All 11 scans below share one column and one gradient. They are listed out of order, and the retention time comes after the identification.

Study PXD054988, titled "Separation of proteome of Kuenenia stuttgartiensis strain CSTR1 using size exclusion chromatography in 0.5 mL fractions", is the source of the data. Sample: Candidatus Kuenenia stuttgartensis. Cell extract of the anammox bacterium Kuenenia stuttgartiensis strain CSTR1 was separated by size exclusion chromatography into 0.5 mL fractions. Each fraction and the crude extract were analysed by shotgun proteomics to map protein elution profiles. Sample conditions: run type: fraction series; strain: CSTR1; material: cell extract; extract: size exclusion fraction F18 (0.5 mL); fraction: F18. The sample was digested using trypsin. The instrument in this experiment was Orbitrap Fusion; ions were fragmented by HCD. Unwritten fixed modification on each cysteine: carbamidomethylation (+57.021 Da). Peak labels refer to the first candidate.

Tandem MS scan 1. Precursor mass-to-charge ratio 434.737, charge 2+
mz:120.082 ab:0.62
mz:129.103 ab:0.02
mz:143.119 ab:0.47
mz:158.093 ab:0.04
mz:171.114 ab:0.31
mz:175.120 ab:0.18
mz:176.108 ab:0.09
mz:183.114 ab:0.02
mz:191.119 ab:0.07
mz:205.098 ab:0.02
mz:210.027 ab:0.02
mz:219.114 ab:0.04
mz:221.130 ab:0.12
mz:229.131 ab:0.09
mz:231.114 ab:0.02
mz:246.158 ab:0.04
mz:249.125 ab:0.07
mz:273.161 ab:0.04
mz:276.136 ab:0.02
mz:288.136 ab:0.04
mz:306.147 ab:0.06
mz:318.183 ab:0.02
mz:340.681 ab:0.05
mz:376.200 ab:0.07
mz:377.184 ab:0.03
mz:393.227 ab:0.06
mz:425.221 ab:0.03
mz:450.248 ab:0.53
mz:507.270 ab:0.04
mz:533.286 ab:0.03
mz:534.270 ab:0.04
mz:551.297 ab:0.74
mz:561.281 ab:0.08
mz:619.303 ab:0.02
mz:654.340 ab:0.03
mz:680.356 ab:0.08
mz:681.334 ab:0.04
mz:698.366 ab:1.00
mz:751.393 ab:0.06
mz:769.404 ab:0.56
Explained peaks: F immonium 120.08; a2 143.12; y1-NH3 158.09; b2 171.11; y1 175.12; internal-AF-CO 191.12; internal-GF 205.10; internal-AF 219.11; internal-FT-CO 221.13; y2-NH3 229.13; internal-FT-H2O 231.11; y2 246.16; internal-FT 249.13; internal-GFA 276.14; internal-FTG-H2O 288.14; internal-FTG 306.15; b3 318.18; y6-H2O²⁺ 340.68; y3-NH3 376.20; internal-AFTG 377.18; y3 393.23; y4 450.25; y5-H2O 533.29; y5-NH3 534.27; y5 551.30; y6-H2O 680.36; y6-NH3 681.33; y6 698.37; y7-H2O 751.39; y7 769.40
Proposed peptide: VAFTGFAR (prob. 0.99)
Retention time: 21.4 min

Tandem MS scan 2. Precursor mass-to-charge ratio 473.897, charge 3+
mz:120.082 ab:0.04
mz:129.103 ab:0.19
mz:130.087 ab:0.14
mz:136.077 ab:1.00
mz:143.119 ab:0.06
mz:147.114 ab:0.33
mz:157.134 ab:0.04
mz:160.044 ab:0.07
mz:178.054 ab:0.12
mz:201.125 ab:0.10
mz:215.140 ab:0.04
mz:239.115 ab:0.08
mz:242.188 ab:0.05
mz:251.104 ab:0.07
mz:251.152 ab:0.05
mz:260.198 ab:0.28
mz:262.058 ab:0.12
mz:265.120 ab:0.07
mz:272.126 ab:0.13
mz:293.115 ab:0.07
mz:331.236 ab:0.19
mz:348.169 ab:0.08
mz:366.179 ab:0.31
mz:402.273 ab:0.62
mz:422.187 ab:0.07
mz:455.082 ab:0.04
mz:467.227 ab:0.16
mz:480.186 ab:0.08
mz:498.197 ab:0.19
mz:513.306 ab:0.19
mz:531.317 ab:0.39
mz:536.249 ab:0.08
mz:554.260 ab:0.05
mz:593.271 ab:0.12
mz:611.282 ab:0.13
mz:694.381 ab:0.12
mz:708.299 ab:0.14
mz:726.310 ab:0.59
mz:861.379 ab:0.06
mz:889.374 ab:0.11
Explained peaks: y1-H2O 129.10; y1-NH3 130.09; Y immonium 136.08; y1 147.11; a2 201.13; internal-HT 239.12; y2-H2O 242.19; internal-LH 251.15; y2 260.20; internal-YE-CO 265.12; internal-EAA 272.13; internal-YE 293.12; y3 331.24; b3-H2O 348.17; b3 366.18; y4 402.27; b4 467.23; y5-H2O 513.31; y5 531.32; b5-H2O 536.25; b5 554.26; b6-H2O 593.27; b6 611.28; y6 694.38; b7-H2O 708.30; b7 726.31; a8 861.38; b8 889.37
Proposed peptide: DLHTSGDYEAALK (prob. 0.99)
Retention time: 19.1 min

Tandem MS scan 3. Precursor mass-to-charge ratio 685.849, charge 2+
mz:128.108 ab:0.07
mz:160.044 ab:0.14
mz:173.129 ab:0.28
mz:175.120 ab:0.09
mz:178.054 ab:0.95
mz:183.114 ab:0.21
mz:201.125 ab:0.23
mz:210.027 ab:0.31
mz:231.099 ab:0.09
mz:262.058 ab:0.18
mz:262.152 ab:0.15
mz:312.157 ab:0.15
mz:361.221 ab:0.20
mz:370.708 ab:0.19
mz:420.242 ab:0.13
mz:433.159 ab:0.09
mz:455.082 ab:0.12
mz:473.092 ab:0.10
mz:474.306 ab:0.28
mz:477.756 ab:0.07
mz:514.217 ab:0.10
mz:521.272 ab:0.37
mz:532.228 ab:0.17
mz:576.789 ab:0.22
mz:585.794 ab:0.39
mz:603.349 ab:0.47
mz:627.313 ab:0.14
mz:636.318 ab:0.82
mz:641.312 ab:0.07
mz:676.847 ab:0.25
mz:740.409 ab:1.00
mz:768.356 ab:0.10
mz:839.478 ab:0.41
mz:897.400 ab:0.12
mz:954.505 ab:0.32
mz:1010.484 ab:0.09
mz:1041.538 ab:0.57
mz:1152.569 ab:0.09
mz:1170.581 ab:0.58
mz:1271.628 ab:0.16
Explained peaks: a2 173.13; y1 175.12; b2-H2O 183.11; b2 201.13; internal-TE 231.10; y2 262.15; b3-H2O 312.16; y3 361.22; y6²⁺ 370.71; y7²⁺ 420.24; internal-TESD 433.16; y4 474.31; y8²⁺ 477.76; b5-H2O 514.22; y9²⁺ 521.27; b5 532.23; y10-H2O²⁺ 576.79; y10²⁺ 585.79; y5 603.35; y11-H2O²⁺ 627.31; y11²⁺ 636.32; precursor-H2O²⁺ 676.85; y6 740.41; b7 768.36; y7 839.48; b8 897.40; y8 954.51; b9 1010.48; y9 1041.54; y10-H2O 1152.57; y10 1170.58; y11 1271.63
Proposed peptide: VTESDVHEIVSR (prob. 0.99)
Retention time: 17.7 min

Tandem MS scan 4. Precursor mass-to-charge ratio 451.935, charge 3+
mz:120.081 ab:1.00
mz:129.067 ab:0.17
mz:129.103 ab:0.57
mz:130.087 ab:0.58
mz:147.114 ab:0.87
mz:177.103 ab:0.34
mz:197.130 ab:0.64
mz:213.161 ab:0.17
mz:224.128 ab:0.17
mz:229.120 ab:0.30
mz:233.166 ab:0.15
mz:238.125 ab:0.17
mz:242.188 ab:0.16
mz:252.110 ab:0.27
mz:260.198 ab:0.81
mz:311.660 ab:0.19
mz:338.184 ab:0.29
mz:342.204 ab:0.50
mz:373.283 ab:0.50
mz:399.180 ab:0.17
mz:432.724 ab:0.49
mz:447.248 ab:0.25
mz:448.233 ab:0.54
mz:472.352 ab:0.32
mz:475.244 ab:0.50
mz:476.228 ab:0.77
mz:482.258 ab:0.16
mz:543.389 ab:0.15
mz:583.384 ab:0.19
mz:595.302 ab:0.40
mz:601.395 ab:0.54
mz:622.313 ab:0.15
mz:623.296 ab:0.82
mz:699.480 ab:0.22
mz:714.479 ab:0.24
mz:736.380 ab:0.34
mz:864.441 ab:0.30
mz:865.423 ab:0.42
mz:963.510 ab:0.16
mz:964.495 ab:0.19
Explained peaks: F immonium 120.08; y1-H2O 129.10; y1-NH3 130.09; y1 147.11; internal-VL 213.16; internal-EV 229.12; b4-H2O²⁺ 238.13; y2-H2O 242.19; internal-NH 252.11; y2 260.20; b5-H2O²⁺ 311.66; b3-H2O 338.18; internal-IEV 342.20; y3 373.28; internal-NHF 399.18; b7-H2O²⁺ 432.72; y4 472.35; b4-H2O 475.24; b4-NH3 476.23; b8-H2O²⁺ 482.26; y5-H2O 583.38; y5 601.40; b5-H2O 622.31; b5-NH3 623.30; y6 714.48; b6-NH3 736.38; b7-H2O 864.44; b7-NH3 865.42; b8-H2O 963.51; b8-NH3 964.50
Proposed peptide: QINHFIEVLLK (prob. 0.99)
Retention time: 29.9 min

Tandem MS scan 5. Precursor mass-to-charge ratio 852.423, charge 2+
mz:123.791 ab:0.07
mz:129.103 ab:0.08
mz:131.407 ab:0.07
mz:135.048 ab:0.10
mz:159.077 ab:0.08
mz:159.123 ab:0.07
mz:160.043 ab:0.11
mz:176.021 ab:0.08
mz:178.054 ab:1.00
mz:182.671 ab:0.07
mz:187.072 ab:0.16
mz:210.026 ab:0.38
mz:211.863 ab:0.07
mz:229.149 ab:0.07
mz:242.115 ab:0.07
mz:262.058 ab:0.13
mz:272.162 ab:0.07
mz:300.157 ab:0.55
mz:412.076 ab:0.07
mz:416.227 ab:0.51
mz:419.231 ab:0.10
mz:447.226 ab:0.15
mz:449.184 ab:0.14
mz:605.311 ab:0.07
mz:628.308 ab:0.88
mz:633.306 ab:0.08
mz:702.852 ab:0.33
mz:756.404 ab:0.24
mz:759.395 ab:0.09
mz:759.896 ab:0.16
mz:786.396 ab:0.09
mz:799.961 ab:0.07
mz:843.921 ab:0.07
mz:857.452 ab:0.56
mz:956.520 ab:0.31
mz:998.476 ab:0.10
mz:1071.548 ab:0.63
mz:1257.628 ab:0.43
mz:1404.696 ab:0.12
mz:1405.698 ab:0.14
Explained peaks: a2 159.08; b2 187.07; internal-GSP 242.12; a3 272.16; b3 300.16; y4 416.23; a4 419.23; b4 447.23; internal-FWD 449.18; a5 605.31; y6 628.31; b5 633.31; y12²⁺ 702.85; y7 756.40; y13²⁺ 759.40; y13²⁺ isotope 759.90; precursor-NH3²⁺ 843.92; y8 857.45; y9 956.52; y10 1071.55; y11 1257.63; y12 1404.70; y12 isotope 1405.70
Proposed peptide: GEIFWDVTKPDGSPR (prob. 0.99)
Retention time: 24.6 min

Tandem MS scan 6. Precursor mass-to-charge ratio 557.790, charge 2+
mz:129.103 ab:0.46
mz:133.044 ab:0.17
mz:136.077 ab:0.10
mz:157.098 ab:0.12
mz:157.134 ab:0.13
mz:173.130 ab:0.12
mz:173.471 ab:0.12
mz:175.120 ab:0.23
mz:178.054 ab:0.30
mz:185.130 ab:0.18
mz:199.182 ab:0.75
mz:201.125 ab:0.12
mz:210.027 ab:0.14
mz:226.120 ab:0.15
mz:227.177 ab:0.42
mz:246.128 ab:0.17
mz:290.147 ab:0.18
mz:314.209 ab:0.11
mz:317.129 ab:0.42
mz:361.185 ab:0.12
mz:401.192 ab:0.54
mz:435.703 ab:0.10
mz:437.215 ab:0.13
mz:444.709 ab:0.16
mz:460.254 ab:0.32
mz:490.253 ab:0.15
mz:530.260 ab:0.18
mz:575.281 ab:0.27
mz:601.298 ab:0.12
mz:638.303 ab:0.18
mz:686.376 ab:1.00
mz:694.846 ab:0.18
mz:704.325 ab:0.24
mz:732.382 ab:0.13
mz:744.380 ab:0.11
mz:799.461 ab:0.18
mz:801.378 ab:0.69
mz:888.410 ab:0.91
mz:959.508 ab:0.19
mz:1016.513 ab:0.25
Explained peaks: internal-VG-CO 129.10; internal-VG 157.10; internal-LS-CO 173.13; y1 175.12; a2 199.18; internal-LS 201.13; b2 227.18; b3 314.21; y3 361.19; y7²⁺ 401.19; y8-H2O²⁺ 435.70; y8²⁺ 444.71; y4 460.25; y5 575.28; y6 704.33; y7 801.38; y8 888.41
Proposed peptide: LLSPEDVGER (prob. 0.99)
Retention time: 20.0 min

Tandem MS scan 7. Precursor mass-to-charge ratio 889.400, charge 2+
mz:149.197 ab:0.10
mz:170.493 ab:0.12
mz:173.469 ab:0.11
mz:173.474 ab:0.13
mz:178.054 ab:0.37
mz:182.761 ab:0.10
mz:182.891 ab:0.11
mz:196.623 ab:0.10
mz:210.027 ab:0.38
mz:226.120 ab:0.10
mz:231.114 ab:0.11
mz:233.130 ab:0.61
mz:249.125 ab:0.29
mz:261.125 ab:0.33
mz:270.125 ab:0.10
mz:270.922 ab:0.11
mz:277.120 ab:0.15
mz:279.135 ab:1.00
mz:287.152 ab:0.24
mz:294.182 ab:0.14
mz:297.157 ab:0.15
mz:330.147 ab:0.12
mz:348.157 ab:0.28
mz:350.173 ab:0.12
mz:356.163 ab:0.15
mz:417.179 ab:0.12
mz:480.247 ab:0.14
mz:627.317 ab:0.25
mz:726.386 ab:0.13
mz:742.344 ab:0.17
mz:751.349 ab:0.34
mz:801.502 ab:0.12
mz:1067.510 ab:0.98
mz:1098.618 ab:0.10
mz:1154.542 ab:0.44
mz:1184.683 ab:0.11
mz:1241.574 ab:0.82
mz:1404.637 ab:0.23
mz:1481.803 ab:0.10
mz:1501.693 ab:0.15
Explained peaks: internal-PY-CO 233.13; a2 249.13; internal-PY 261.13; b2 277.12; y2 294.18; internal-PYS-H2O 330.15; internal-PYS 348.16; b3-H2O 356.16; y4 480.25; y5 627.32; y6 726.39; y13-H2O²⁺ 742.34; y13²⁺ 751.35; y9 1067.51; y10 1154.54; y11 1241.57; y12 1404.64; y13 1501.69
Proposed peptide: EFPYSSPEDVFGEFK (prob. 0.99)
Retention time: 31.9 min

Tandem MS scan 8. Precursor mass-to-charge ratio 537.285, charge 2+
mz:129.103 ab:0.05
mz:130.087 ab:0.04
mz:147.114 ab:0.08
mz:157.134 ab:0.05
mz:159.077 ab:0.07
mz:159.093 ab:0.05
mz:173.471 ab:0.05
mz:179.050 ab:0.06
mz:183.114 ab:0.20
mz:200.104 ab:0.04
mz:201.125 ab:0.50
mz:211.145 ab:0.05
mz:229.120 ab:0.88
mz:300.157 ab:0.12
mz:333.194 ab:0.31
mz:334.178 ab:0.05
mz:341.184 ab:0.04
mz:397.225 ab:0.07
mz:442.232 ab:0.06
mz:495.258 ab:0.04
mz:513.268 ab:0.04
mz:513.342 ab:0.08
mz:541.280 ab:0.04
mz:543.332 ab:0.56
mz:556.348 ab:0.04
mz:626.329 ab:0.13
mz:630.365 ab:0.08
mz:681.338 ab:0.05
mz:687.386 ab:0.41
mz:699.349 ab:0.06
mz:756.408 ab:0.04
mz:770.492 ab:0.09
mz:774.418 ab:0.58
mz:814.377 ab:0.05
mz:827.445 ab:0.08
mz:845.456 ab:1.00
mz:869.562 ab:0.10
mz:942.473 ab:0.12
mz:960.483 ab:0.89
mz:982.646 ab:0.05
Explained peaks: y1-H2O 129.10; y1-NH3 130.09; y1 147.11; internal-AS 159.08; W immonium 159.09; a2 201.13; internal-PL 211.15; b2 229.12; b3 300.16; y2 333.19; internal-PLW 397.23; y4 543.33; y5 630.37; y6 687.39; y7-H2O 756.41; y7 774.42; y8-H2O 827.45; y8 845.46; y9-H2O 942.47; y9 960.48
Proposed peptide: IDASGSPLWK (prob. 0.99)
Retention time: 22.4 min

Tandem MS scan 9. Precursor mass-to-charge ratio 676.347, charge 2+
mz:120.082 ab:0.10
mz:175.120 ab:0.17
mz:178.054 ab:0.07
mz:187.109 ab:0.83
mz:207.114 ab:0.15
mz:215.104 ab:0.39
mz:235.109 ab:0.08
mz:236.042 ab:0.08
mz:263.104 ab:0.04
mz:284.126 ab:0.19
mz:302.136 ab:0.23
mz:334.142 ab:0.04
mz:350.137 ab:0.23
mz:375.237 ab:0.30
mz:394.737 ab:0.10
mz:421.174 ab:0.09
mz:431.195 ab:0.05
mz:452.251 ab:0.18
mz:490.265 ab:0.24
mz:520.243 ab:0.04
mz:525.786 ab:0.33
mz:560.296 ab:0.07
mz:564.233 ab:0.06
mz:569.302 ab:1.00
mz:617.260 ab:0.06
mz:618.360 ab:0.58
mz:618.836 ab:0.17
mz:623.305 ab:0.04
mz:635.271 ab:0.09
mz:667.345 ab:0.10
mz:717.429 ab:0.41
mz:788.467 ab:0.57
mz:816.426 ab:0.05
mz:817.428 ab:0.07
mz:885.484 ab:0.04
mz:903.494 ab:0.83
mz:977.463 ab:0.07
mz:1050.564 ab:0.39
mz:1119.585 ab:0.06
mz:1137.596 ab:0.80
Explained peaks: F immonium 120.08; y1 175.12; a2 187.11; internal-SF-CO 207.11; b2 215.10; internal-SF 235.11; internal-FD 263.10; b3-H2O 284.13; b3 302.14; internal-FDA 334.14; internal-SFD 350.14; y3 375.24; y7²⁺ 394.74; internal-SFDA 421.17; b4-H2O 431.20; y8²⁺ 452.25; y4 490.27; y9²⁺ 525.79; y10-H2O²⁺ 560.30; b5 564.23; y10²⁺ 569.30; b6-H2O 617.26; y5 618.36; y11²⁺ 618.84; b6 635.27; precursor-H2O²⁺ 667.35; y6 717.43; y7 788.47; y8-H2O 885.48; y8 903.49; b9 977.46; y9 1050.56; y10-H2O 1119.59; y10 1137.60
Proposed peptide: DVSFDAVKDTVR (prob. 0.99)
Retention time: 21.6 min

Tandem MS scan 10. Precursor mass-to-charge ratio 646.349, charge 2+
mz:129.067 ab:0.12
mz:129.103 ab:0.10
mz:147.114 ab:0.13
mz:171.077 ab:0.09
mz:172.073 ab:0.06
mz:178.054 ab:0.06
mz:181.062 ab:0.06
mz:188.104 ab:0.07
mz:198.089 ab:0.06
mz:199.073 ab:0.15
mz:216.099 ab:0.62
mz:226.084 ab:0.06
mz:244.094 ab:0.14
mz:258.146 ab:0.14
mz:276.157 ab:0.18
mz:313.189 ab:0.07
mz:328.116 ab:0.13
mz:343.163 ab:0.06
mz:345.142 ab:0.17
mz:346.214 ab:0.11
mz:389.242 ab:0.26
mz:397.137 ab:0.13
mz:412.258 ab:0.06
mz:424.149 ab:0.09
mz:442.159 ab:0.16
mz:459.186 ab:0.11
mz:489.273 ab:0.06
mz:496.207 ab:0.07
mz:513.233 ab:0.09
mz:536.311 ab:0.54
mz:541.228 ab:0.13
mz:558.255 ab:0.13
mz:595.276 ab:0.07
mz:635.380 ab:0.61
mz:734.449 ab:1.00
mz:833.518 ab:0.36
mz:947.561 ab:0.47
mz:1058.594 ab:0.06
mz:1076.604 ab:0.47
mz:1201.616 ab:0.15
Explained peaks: y1-H2O 129.10; y1 147.11; a2 188.10; b2-H2O 198.09; b2-NH3 199.07; b2 216.10; internal-NE-H2O 226.08; internal-NE 244.09; y2-H2O 258.15; y2 276.16; internal-NVV 313.19; b3-NH3 328.12; internal-ENV 343.16; b3 345.14; internal-VVF 346.21; y3 389.24; internal-NVVV 412.26; b4-NH3 442.16; b4 459.19; internal-VFLE 489.27; y4 536.31; b5-NH3 541.23; b5 558.26; y5 635.38; y6 734.45; y7 833.52; y8 947.56; y9-H2O 1058.59; y9 1076.60
Proposed peptide: TNENVVVFLEK (prob. 0.99)
Retention time: 25.3 min

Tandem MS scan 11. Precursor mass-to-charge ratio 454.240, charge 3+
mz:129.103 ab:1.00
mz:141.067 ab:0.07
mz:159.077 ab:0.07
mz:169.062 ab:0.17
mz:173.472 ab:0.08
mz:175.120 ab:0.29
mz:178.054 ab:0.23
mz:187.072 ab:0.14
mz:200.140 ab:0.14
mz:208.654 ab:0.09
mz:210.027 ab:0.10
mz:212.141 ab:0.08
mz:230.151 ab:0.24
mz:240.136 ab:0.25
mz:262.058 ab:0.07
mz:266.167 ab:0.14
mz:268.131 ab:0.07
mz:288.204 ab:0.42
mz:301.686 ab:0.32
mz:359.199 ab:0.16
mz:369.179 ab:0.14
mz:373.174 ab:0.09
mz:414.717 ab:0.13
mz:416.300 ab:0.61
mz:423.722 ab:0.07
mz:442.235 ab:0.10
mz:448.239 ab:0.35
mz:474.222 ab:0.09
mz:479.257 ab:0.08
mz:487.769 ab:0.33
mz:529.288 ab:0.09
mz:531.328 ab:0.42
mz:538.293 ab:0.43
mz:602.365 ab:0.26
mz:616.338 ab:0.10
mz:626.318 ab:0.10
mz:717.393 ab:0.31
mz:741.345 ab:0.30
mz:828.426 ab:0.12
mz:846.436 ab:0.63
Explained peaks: a2 159.08; b2-H2O 169.06; y1 175.12; b2 187.07; y3-NH3²⁺ 200.14; y3²⁺ 208.65; internal-TK-H2O 212.14; internal-TK 230.15; y4²⁺ 266.17; b3-H2O 268.13; y2 288.20; y5²⁺ 301.69; y6²⁺ 359.20; b4-H2O 369.18; internal-KED 373.17; y7-H2O²⁺ 414.72; y3 416.30; y7²⁺ 423.72; precursor-H2O³⁺ 448.24; internal-TKED 474.22; y8-NH3²⁺ 479.26; y8²⁺ 487.77; y9-H2O²⁺ 529.29; y4 531.33; y9²⁺ 538.29; y5 602.37; y11²⁺ 616.34; b6-H2O 626.32; y6 717.39; b7-H2O 741.35; y7-H2O 828.43; y7 846.44
Proposed peptide: EGVTKEDADKIR (prob. 0.99)
Retention time: 14.1 min